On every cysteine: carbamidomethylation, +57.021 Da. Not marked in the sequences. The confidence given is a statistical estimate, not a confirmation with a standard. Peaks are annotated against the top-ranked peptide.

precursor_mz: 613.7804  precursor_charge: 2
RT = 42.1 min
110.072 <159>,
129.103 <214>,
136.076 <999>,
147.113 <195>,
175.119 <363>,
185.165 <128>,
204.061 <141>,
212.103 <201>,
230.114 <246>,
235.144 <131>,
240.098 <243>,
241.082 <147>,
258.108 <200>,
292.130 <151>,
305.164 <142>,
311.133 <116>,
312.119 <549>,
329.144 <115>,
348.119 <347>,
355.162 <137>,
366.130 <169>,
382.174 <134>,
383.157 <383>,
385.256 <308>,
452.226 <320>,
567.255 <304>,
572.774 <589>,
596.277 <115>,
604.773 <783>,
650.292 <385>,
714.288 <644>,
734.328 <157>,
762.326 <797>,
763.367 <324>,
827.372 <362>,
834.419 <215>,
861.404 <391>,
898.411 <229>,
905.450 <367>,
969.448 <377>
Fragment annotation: y_1 +R (175.119), y_3 +YN (452.226), y_4 +D (567.255), y_5 +M(ox) (714.288), y_6 +I (827.372), y_7 +A (898.411), y_8 +A (969.448), b_2 +QE (258.108), b_3 +A (329.144), y_5-CH4SO (650.292), y_8-CH4SO (905.450), b_2-H2O (240.098), b_2-NH3 (241.082), b_3-H2O (311.133), b_3-NH3 (312.119), b_4-H2O (382.174), b_4-NH3 (383.157), a_2 (230.114), parent-H2O++ (604.773), imm(Y) (136.076)
Suggested sequence: QEAAIM(ox)DYNR (secure, 99%)
Calculated mass: 1225.5397 Da; Error: +5.3 ppm; Cleavages seen: 7 of 9; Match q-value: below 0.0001; Protein: Laminin subunit gamma-1 (LAMC1, P11047); Measured neutral mass: 1225.546 Da

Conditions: Sample origin: Homo sapiens. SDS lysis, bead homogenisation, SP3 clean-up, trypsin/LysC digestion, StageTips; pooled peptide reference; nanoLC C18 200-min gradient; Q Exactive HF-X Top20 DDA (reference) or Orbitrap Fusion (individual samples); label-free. Recorded for this sample: run type: pooled QC; method: Q Exactive HF-X, label-free data-dependent acquisition, unfractionated. Enzymatic digestion was performed using trypsin. Which fragmentation method? HCD.